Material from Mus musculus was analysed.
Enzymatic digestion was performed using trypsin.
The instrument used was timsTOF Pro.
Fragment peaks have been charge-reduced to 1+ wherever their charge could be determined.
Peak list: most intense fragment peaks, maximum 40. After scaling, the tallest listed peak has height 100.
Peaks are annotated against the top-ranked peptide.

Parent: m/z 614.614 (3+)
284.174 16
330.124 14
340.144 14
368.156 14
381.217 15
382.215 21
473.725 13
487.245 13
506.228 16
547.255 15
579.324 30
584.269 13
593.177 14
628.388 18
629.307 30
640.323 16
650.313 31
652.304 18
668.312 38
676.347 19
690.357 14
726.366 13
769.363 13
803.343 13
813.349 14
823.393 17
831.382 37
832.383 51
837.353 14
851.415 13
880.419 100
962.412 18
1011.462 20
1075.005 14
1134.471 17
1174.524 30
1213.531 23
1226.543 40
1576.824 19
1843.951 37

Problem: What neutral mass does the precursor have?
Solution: Neutral mass: 1840.820 Da; formula: (m/z − 1.00728) × 3.

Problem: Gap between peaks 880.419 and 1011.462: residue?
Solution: The observed gap, 131.043, agrees with the residue mass of methionine (M), 131.040.

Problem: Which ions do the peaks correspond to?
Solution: y2 = 284.174 | b3 = 340.144 | y3 = 381.217 | y9²⁺ = 506.228 | y14³⁺ = 547.255 | y5 = 579.324 | a6 = 640.323 | b6-H2O = 650.313 | b6 = 668.312 | y6-H2O = 690.357 | y7 = 823.393 | b7 = 831.382 | y8 = 880.419 | b8 = 962.412 | y9 = 1011.462 | b10 = 1134.471 | y10 = 1174.524

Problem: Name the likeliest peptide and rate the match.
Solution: CVHQSLYMGDEPTPHK
ID confidence: very high, 99%